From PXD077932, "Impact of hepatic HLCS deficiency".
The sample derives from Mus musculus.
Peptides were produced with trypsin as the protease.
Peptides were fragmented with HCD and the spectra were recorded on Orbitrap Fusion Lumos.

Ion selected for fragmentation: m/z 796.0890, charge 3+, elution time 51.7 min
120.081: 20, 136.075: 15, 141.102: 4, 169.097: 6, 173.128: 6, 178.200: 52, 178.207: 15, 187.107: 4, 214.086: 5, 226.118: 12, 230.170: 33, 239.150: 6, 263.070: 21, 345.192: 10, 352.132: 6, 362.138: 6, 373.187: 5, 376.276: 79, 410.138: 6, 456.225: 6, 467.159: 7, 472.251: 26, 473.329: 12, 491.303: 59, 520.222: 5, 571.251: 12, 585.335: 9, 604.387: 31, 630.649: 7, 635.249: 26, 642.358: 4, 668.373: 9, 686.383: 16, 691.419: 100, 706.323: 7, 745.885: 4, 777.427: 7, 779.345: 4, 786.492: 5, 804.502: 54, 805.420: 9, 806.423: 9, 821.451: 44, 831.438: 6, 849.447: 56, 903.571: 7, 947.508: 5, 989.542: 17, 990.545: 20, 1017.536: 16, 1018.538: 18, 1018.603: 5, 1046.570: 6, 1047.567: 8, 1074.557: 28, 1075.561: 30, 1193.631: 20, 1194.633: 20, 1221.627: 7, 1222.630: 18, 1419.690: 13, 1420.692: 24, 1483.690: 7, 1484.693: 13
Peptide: VRTDITYPAGFM(+15.99)DVISIDK(+229.16)
Estimated confidence: near certain, 99%
Close rivals: none
Modified residues: oxidation on M12 and a TMT 6/10/11-plex tag on K19
Share of listed intensity explained: 78%
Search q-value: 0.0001
From protein: Small ribosomal subunit protein eS4 (Rps4x, P62702)
Location: 76-94
Fragment assignments: 691.419 y4; 376.276 y1; 491.303 y2; 849.447 b7; 804.502 y5; 821.451 a7; 230.170 tag ion; 604.387 y3; 1075.561 b10 iso1; 1074.557 b10; 635.249 internal PAGFM(+15.99)D; 472.251 b4; 263.070 internal M(+15.99)D; 120.081 b2-NH3++; 990.545 a9 iso1; 1193.631 parent++; 1018.538 b9 iso1; 989.542 a9; 686.383 b6; 1017.536 b9; 136.075 imm. Y; 1419.690 b13-CH4SO; 226.118 internal PAG; 668.373 b6-H2O; 585.335 b5; 1047.567 a10 iso1; 903.571 y6; 467.159 internal GFM(+15.99)D; 1483.690 b13; 1221.627 b11; 169.097 internal PA; 352.132 internal GFM(+15.99); 831.438 b7-H2O; 239.150 b2-NH3; 1046.570 a10; 410.138 internal FM(+15.99)D; 362.138 internal M(+15.99)DV; 520.222 internal PAGFM(+15.99); 373.187 internal PAGF; 1018.603 y7; 786.492 y5-H2O; 141.102 internal PA-CO